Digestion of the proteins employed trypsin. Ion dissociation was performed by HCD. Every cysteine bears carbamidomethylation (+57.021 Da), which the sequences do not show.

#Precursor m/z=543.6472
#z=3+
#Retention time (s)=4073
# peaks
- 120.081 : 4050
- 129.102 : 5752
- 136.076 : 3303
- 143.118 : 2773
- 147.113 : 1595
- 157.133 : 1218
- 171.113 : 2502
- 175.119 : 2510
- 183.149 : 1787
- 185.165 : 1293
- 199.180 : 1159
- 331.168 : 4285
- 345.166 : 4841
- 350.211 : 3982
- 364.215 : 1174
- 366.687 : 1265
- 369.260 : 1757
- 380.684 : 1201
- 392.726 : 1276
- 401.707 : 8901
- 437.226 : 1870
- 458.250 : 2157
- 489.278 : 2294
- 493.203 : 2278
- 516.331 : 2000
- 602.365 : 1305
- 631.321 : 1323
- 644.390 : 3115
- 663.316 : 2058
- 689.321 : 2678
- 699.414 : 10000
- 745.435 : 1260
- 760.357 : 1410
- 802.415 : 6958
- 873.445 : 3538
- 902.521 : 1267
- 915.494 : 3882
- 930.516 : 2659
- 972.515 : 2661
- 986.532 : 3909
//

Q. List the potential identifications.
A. RLVFQTGQPIEGKR
Confidence: 99%

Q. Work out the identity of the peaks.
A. 120.081 [immonium F], 175.119 [y1], 350.211 [y6++], 364.215 [b6-H2O++], 369.260 [b3], 392.726 [b7-H2O++], 489.278 [y4], 516.331 [b4], 602.365 [y5], 644.390 [b5], 699.414 [y6], 745.435 [b6], 902.521 [a8], 930.516 [b8]